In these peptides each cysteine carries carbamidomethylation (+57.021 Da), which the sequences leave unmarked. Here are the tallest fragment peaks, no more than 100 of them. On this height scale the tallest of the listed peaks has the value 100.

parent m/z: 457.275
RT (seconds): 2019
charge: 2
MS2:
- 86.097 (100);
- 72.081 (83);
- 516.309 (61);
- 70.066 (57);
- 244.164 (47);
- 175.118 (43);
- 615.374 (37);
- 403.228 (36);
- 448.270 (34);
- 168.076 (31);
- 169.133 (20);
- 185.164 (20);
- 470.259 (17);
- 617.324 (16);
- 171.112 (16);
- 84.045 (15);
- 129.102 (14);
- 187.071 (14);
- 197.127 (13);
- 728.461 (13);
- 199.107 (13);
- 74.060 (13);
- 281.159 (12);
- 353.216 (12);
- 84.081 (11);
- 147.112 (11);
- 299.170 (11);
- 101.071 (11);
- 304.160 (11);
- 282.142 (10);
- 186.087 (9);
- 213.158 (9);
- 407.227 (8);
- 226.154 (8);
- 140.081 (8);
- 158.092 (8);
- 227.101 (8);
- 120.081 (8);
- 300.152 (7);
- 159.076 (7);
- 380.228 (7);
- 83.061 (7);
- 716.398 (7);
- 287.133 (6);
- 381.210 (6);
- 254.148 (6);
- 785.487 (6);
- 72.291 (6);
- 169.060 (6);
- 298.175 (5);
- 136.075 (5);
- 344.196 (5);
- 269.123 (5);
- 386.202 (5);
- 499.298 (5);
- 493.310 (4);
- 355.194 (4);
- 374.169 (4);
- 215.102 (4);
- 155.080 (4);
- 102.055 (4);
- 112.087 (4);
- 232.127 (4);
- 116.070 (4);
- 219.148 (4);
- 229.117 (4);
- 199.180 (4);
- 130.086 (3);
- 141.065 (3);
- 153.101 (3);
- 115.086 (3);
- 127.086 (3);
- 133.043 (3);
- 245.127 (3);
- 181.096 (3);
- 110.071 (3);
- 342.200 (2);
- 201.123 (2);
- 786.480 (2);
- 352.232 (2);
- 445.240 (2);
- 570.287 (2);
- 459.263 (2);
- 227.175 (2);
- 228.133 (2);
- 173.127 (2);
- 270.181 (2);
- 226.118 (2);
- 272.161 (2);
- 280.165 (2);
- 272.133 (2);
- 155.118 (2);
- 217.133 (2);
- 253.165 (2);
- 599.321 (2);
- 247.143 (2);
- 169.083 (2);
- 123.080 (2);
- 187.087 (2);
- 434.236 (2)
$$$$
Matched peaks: 175.118 -> y1; 304.160 -> y2; 403.228 -> y3; 516.309 -> y4; 615.374 -> y5; 728.461 -> y6; 785.487 -> y7; 186.087 -> b2; 299.170 -> b3; 287.133 -> y2-NH3; 386.202 -> y3-NH3; 168.076 -> b2-H2O; 169.060 -> b2-NH3; 281.159 -> b3-H2O; 282.142 -> b3-NH3; 380.228 -> b4-H2O; 381.210 -> b4-NH3; 493.310 -> b5-H2O; 101.071 -> a1; 158.092 -> a2; 448.270 -> parent-H2O 2+; 171.112 -> int. GL; 185.164 -> int. LV-CO; 201.123 -> int. VE-CO; 213.158 -> int. LV; 229.117 -> int. VE; 270.181 -> int. GLV; 342.200 -> int. IVE; 72.081 -> imm(V); 84.045 -> imm(E-H2O); 86.097 -> imm(L/I); 102.055 -> imm(E); 112.087 -> imm(R-NH3)
Proposed peptides: {"QGLVIVER": 0.99}
Molecular formula: C40H72N12O12
Explained intensity: 57%
Bonds covered: 7 of 7
From protein: AsmA domain-containing protein (NITMOv2_0201, A0A0K2G6P0)
Position in protein: 423-430
Stretches of unproven order: none

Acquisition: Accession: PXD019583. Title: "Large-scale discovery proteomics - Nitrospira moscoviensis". Source species: Nitrospira moscoviensis. Experimental condition: run type: fraction series; strain: M-1; genome: NZ_CP011801.1; material: cells; medium: NOB mineral salts medium with nitrite; setting: membrane bioreactor, steady state; extract: soluble protein fraction, high pH reversed-phase fractionated; fraction: high pH fraction 3. The enzyme used for digestion was trypsin. What were the spectra measured on? Q Exactive.